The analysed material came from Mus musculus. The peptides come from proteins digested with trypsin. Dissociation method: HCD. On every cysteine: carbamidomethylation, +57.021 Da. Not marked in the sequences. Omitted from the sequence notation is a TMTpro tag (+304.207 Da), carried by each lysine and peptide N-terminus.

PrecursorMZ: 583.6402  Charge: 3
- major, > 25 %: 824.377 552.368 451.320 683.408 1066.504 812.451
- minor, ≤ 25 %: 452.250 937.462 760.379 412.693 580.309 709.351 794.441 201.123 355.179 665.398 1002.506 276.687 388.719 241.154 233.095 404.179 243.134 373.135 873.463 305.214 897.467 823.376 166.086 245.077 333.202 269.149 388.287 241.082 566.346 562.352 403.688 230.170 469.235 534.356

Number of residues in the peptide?
9 residues in total.

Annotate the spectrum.
824.377	b4+
552.368	y2+
451.320	y1+
683.408	y3+
1066.504	b6+
812.451	y4+
452.250	b1+
937.462	b5+
760.379	b4-CH4SO+
580.309	b2+
709.351	b3+
794.441	y4-H2O+
665.398	y3-H2O+
1002.506	b6-CH4SO+
276.687	y2++
233.095	int MT
243.134	int IE
373.135	int QED
873.463	b5-CH4SO+
305.214	tag ion
245.077	int ED
333.202	y3-H2O++
534.356	y2-H2O+

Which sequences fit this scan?
M[+15.9949]QEDIEMTK
Reliability: very high
Other contenders: none